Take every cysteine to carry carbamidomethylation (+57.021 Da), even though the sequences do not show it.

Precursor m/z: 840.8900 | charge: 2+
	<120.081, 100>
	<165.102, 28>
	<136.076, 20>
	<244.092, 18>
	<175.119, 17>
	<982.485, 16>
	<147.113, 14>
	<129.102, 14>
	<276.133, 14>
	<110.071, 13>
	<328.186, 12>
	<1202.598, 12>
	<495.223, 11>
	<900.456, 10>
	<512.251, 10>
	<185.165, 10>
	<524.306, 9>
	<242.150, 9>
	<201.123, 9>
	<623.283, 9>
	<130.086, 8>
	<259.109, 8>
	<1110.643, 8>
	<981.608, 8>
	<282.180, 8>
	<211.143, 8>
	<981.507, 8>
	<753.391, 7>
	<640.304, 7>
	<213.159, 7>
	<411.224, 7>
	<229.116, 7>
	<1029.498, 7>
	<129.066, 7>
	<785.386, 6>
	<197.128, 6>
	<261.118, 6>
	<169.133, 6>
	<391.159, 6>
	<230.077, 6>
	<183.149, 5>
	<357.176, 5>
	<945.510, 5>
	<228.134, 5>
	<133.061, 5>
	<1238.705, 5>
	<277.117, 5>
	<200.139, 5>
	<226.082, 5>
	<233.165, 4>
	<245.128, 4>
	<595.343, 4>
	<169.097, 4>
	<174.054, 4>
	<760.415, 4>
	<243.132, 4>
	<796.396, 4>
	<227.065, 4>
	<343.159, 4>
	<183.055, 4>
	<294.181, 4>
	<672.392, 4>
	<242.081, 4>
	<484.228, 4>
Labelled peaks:
147.113,y1
294.181,y2
512.251,y3
640.304,y4
753.391,y5
900.456,y6
1029.498,y7
276.133,b2
391.159,b3
129.102,y1-H2O
130.086,y1-NH3
495.223,y3-NH3
623.283,y4-NH3
259.109,b2-NH3
120.081,imm. F
Sequences that fit:
#1 FQDNFEFLQW[+31.9898]FK [90%]
Mods: dioxidation on W10
Monoisotopic mass: 1679.7620 Da
Bond coverage: 9 of 11
Observed mass: 1679.765 Da

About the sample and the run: The study's record names Spodoptera frugiperda and Trichoplusia ni. Sample details: strain: Sf21; material: cells; extract: tryptic peptides, high pH reversed-phase prefractionated; method: MaxQuant Andromeda peak list, HCD FTMS. Cleaved with trypsin. Where isotope peaks gave a fragment's charge, it was converted to its singly charged m/z.